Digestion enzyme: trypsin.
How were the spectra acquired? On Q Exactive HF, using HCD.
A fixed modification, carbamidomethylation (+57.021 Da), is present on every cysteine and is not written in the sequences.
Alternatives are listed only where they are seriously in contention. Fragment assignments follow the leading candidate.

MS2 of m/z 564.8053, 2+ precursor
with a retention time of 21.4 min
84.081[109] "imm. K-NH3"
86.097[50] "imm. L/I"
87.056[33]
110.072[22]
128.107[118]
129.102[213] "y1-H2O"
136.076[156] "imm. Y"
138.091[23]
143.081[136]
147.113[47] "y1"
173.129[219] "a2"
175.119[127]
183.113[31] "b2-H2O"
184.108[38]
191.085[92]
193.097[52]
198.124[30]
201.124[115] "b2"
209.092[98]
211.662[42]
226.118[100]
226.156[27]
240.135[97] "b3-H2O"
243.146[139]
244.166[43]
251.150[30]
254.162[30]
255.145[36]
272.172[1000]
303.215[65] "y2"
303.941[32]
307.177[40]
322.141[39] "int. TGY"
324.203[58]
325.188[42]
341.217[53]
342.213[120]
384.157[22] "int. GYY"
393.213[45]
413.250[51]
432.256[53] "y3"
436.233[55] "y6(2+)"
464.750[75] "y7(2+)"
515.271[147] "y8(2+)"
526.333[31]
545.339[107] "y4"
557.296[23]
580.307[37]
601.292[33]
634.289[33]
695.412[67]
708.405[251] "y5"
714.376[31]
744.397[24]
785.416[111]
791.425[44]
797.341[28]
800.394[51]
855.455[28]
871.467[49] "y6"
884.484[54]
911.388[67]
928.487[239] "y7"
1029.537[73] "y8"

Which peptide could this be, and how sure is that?
VTGYYIERK
How sure: confident
Likely interfering peptide: NKVAIVDDPR, 2+, precursor 563.81. Ions: y1 175.12, b2 243.15, y2 272.17, b3 342.21, b4 413.25, b5 526.33, y5 601.29, y6 714.38, y7 785.42, b8 855.46, y8 884.48